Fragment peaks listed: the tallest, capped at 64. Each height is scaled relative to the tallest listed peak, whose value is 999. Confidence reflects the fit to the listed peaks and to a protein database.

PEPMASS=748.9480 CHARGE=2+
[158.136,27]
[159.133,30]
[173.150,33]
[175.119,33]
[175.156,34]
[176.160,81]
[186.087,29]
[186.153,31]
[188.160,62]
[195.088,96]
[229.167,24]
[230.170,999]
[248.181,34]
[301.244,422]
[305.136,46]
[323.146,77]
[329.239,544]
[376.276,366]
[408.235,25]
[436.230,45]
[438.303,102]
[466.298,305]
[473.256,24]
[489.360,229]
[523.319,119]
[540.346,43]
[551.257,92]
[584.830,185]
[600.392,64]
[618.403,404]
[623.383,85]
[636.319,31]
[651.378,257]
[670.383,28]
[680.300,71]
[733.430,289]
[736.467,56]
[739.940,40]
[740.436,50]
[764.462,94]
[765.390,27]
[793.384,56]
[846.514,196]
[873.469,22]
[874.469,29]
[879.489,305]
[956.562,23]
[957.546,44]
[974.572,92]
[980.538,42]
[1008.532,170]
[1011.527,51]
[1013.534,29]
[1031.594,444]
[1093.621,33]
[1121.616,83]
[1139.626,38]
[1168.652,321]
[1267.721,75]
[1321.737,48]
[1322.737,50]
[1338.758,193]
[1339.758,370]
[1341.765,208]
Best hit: [TMT6plex]-VHGQIDELK[TMT6plex]
Assignment confidence: secure, 99%
Theoretical neutral mass: 1495.8764 Da
Precursor error: +3.4 ppm
Bond coverage: 8 of 8
From protein: Vesicle-associated membrane protein 7 (Vamp7, Q7JYX5)
Order not fixed by the main ion series: none
Fragment annotation: 376.28 [y1] | 489.36 [y2] | 618.40 [y3] | 733.43 [y4] | 846.51 [y5] | 974.57 [y6] | 1031.59 [y7] | 1168.65 [y8] | 584.83 [y8^2+] | 329.24 [b1] | 466.30 [b2] | 523.32 [b3] | 651.38 [b4] | 764.46 [b5] | 879.49 [b6] | 1008.53 [b7] | 1121.62 [b8] | 600.39 [y3-H2O] | 956.56 [y6-H2O] | 957.55 [y6-NH3] | 301.24 [a1] | 438.30 [a2] | 623.38 [a4] | 736.47 [a5] | 980.54 [a7] | 1093.62 [a8] | 739.94 [precursor-H2O^2+] | 740.44 [precursor-NH3^2+] | 186.09 [int. GQ] | 195.09 [int. HG] | 323.15 [int. HGQ] | 436.23 [int. HGQI] | 230.17 [tag ion]

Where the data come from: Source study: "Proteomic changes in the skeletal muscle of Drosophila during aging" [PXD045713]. Sample organism: Drosophila melanogaster. Sample details: run type: fraction series; strain: w1118; material: thorax (skeletal muscle), male; mixed conditions: age 1 week and 8 weeks; fraction: 14. Proteins were subjected to digestion with trypsin. Tandem mass spectra were obtained on Orbitrap Fusion by means of HCD fragmentation.